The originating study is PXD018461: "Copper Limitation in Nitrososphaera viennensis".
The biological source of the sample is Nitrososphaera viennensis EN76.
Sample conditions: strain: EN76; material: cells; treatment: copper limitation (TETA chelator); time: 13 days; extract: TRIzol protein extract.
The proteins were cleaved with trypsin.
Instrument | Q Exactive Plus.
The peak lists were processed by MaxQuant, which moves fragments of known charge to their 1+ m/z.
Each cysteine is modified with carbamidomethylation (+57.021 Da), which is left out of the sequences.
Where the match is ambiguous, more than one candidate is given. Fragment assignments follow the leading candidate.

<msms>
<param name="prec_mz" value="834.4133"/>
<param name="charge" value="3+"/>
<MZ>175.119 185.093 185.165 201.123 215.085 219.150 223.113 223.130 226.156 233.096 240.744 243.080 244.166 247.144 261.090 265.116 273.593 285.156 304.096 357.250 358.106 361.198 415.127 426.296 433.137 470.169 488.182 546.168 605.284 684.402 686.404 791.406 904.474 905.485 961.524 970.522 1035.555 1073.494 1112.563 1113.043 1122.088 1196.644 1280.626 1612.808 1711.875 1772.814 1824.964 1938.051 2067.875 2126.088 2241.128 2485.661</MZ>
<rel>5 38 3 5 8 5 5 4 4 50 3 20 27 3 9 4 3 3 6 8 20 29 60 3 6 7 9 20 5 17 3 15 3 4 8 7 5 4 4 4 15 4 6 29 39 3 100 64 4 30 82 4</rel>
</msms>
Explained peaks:
* 226.16 = y2-18
* 233.10 = a2
* 243.08 = b2-18
* 244.17 = y2
* 261.09 = b2
* 304.10 = int MDG
* 357.25 = y3
* 358.11 = b3-18
* 415.13 = b4-18
* 433.14 = b4
* 546.17 = b5-18
* 605.28 = int DWRF
* 904.47 = y14-17(2+)
* 961.52 = y7
* 1112.56 = y18-17(2+)
* 1612.81 = y12
* 1711.88 = y13
* 1824.96 = y14
* 1938.05 = y15
* 2126.09 = y17
* 2241.13 = y18
Rank 1: EMDGMIIVWGHRDWRFDIPK
Reliability: 99%
PTMs: none | Theoretical neutral mass: 2500.2144 Da | Precursor error: +1.5 ppm | Intensity explained: 72% | Cleavages seen: 10 of 19 | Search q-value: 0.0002 | From protein: Uncharacterized protein (NVIE_010650, A0A060HNZ6) | Neutral mass: 2500.218 Da | Stretches of unproven order: E1-M2, W9-D13, W14-D17, P19-K20